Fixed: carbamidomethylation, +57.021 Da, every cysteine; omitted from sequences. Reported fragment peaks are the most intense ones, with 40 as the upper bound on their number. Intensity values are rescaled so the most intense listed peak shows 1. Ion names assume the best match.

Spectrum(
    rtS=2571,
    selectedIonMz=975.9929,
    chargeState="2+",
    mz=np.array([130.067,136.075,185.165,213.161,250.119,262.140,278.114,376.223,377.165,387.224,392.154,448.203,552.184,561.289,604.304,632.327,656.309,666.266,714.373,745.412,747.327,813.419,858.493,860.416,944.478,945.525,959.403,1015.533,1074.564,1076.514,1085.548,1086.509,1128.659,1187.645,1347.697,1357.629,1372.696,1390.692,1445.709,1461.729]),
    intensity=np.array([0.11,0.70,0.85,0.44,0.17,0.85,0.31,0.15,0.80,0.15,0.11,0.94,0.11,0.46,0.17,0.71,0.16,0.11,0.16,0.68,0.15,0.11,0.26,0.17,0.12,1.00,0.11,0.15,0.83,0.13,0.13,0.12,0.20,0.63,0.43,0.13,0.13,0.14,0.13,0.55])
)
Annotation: Imm-Y 136.08 | a2 185.17 | b2 213.16 | int YN-CO 250.12 | y2 262.14 | int YN 278.11 | b3 376.22 | y3 377.17 | int YNN 392.15 | y4 448.20 | int YNNC 552.18 | y5 561.29 | b5 604.30 | y6 632.33 | y7 745.41 | b6-NH3 747.33 | y8 858.49 | y9 945.53 | y10 1074.56 | y11 1187.65 | y12 1347.70 | b12-H2O 1372.70 | b12 1390.69 | y13 1461.73
Rank 1: LVYNNCLESILALADDK
How sure: 99%
Alternatives: none in contention
Modified residues: only the fixed ones
Monoisotopic mass: 1949.9768 Da
Mass error: -2.9 ppm
Protein: Dimeric phloem specific lectin PP2 (E5676_scaffold302G00020, A0A5D3CK31)
Location: 15-31
Species: Cucumis melo
Precursor neutral mass: 1949.971 Da

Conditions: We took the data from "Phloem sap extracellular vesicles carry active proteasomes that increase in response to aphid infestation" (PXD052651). In terms of species, the sample is from Cucumis melo var. momordica. The study characterises the proteome of extracellular vesicles isolated from melon phloem sap and asks how it changes in response to aphid infestation. Vesicle samples from aphid-infested and non-infested plants were analysed; each run holds two pooled samples, with two runs per condition. Phloem sap EVs purified, processed by automated SP3 on carboxylate magnetic beads, trypsin digested; nanoLC C18 60 min gradient on TripleTOF 6600plus, data-dependent acquisition. The sample: material: phloem sap extracellular vesicles. Cleavage enzyme: trypsin. Mass spectrometer used: TripleTOF 5600.